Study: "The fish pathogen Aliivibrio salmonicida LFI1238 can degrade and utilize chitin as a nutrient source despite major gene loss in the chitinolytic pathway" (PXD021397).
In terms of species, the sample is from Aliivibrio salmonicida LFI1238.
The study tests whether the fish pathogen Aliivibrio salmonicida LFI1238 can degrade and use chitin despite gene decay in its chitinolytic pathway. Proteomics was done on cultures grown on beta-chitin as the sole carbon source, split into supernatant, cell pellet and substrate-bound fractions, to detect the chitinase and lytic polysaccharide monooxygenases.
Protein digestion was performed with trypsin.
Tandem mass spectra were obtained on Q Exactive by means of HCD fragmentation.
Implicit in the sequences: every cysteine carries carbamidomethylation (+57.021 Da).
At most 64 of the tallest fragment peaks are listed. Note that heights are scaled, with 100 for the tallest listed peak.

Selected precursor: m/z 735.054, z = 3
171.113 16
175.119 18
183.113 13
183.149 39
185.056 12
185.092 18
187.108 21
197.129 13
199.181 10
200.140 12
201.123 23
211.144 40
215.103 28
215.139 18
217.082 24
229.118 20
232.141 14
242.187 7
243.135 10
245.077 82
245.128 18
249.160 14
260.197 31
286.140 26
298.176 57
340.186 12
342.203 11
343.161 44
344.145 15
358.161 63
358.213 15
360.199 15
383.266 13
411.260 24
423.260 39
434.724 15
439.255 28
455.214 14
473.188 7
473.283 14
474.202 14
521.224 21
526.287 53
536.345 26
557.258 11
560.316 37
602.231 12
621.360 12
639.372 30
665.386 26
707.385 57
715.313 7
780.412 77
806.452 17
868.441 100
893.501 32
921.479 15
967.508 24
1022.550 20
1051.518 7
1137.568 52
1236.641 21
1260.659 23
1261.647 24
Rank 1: SPLIDINDVVDELDELYLK
Certainty: 99%
Calculated mass: 2202.1307 Da
Bond coverage: 15 of 18
Source protein: L-2,4-diaminobutyrate decarboxylase (VSAL_I0134, B6EP92)
Taxon: Aliivibrio salmonicida
Neutral mass: 2202.140 Da
Residues whose order the peaks leave open: S1-P2, N7-D8, L18-K19
Explained peaks: 185.092 [b2], 242.187 [y2-H2O], 260.197 [y2], 298.176 [b3], 342.203 [int. LID], 343.161 [int. DIN], 344.145 [int. VDE], 358.161 [int. DEL], 383.266 [a4], 411.260 [b4], 423.260 [y3], 439.255 [int. PLID], 473.188 [int. DELD], 521.224 [int. DELY], 526.287 [b5], 536.345 [y4], 621.360 [b6-H2O], 639.372 [b6], 665.386 [y5], 780.412 [y6], 868.441 [b8], 893.501 [y7], 967.508 [b9], 1022.550 [y8], 1137.568 [y9], 1236.641 [y10]